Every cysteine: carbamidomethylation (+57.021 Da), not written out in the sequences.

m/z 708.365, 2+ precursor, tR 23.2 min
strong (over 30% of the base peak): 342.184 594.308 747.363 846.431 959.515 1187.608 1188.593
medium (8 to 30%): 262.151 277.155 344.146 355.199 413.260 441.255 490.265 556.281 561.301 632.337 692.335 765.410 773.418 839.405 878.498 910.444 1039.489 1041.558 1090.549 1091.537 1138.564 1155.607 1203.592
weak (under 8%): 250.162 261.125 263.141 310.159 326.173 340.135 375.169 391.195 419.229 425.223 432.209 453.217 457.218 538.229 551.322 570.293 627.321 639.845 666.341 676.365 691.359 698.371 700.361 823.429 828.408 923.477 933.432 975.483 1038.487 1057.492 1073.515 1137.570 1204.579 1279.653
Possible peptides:
#1 VEPMLVDAAVESR (99%)
PTMs: none
Calculated monoisotopic mass: 1414.7126 Da
Matched intensity: 61%
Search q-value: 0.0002
From protein: Glutamine--tRNA ligase (glnS, Q1D9U0)
Location: 509-521
Species: Myxococcus xanthus
Measured neutral mass: 1414.715 Da
Peak assignments:
  262.15 y2
  326.17 b3
  342.18 int(PML)
  391.20 y3
  441.26 int(PMLV)
  457.22 b4
  490.27 y4
  556.28 int(PMLVD)
  561.30 y5
  570.29 b5
  594.31 y11(2+)
  627.32 int(PMLVDA)
  632.34 y6
  747.36 y7
  846.43 y8
  959.52 y9
  1090.55 y10
  1187.61 y11

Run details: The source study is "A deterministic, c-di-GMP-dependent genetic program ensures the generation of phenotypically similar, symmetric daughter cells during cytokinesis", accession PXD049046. Source organism: Myxococcus xanthus. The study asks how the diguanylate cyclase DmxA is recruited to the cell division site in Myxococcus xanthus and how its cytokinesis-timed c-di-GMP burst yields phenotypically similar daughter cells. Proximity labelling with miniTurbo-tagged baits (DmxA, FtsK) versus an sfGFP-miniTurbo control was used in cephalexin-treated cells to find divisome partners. Sample details: material: cells; treatment: biotin 100 µM and cephalexin 35 µg/ml; time: 4 h; medium: 1% CTT liquid medium; extract: streptavidin enrichment of biotinylated proteins, on-bead tryptic digest. The enzyme used for digestion was trypsin. For these measurements the instrument was Orbitrap Exploris 480 and fragmentation was done by HCD.